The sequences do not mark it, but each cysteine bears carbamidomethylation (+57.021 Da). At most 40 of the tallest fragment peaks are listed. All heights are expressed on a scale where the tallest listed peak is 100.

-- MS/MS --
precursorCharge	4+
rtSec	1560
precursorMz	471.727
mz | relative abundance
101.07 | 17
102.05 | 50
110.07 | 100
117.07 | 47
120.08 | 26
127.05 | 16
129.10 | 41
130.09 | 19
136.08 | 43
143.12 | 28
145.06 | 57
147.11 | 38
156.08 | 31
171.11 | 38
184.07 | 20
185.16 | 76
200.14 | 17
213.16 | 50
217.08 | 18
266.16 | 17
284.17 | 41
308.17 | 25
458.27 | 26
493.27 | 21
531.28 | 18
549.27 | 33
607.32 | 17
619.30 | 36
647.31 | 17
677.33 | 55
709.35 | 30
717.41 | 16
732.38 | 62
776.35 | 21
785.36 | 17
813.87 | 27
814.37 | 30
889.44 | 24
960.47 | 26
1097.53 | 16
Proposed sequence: IGSGSEGAQHALEEAYHK (high)
Modified residues: none; Monoisotopic mass: 1882.8810 Da; Bonds covered: 11 of 17
Fragment annotation:
101.07  Imm-Q
102.05  Imm-E
110.07  Imm-H
117.07  int(GS-CO)
127.05  int(GS-H2O)
129.10  y1-H2O
130.09  y1-NH3
136.08  Imm-Y
143.12  a2
145.06  int(GS)
147.11  y1
171.11  b2
217.08  int(SE)
266.16  y2-H2O
284.17  y2
549.27  y9++
647.31  y5
677.33  y12++
776.35  y6
785.36  y14++
813.87  y15++
814.37  y15++ iso1
889.44  y7
960.47  y8
1097.53  y9

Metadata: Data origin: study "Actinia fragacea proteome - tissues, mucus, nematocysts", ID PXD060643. The sample was sourced from Actinia fragacea. Sample details: extract: SDT buffer protein extract, trypsin digest. Proteolysis: trypsin. MS instrument: Q Exactive HF | fragmentation: HCD.